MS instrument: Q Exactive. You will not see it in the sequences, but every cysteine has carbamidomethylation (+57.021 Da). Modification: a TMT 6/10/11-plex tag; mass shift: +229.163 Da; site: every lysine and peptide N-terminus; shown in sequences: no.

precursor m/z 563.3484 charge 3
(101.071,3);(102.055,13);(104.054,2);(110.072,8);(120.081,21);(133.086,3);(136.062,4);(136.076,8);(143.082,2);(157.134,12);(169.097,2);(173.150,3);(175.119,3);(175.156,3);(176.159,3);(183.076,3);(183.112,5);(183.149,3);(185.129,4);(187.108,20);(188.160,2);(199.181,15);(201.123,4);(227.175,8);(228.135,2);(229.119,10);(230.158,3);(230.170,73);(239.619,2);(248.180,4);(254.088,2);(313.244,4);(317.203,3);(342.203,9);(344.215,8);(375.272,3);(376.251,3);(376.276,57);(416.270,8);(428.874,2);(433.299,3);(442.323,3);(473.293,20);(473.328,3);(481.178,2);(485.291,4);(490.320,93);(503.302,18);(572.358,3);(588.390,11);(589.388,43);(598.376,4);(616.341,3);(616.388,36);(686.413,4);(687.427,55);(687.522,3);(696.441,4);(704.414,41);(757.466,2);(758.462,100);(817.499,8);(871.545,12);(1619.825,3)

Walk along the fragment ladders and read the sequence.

The neutral mass is 1687.023 Da for the 3+ precursor at m/z 563.3484.

The y ions, taken from the C-terminus, build up from water plus a proton (19.018):
y1 376.276: +357.258 = K(+229.16)
y2 490.320: +114.044 = N
y3 589.388: +99.068 = V
y4 704.414: +115.026 = D
y5 817.499: +113.085 = L/I
Mass difference, last y ion to MH+: 870.53 = an unassigned stretch

b-ion series, N-terminus onward, starting at 1.007 (a proton):
b1 317.203: +316.196 = S with the terminal +229.16
b2 416.270: +99.067 = V
b3 503.302: +87.032 = S
b4 616.388: +113.086 = L/I
b5 687.427: +71.039 = A
b6 758.462: +71.035 = A
b7 871.545: +113.083 = L/I

The matched peptide is SVSIAALLDVNK, calculated mass 1687.029 Da. These steps cannot tell L from I.

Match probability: 99%
Marked peaks: internal AA at 143.082, internal IA-28 at 157.134, internal VS-18 at 169.097, internal SI-18 at 183.112, internal IA at 185.129, internal VS at 187.108, internal LL-28 at 199.181, internal SI at 201.123, internal LL at 227.175, internal LD at 229.119, whole tag at 230.170, b1 at 317.203, internal LLD at 342.203, y1 at 376.276, b2 at 416.270, y2-17 at 473.293, b3-18 at 485.291, y2 at 490.320, b3 at 503.302, y3-17 at 572.358, a4 at 588.390, y3 at 589.388, b4-18 at 598.376, b4 at 616.388, y4-18 at 686.413, b5 at 687.427, y4 at 704.414, b6 at 758.462, y5 at 817.499, b7 at 871.545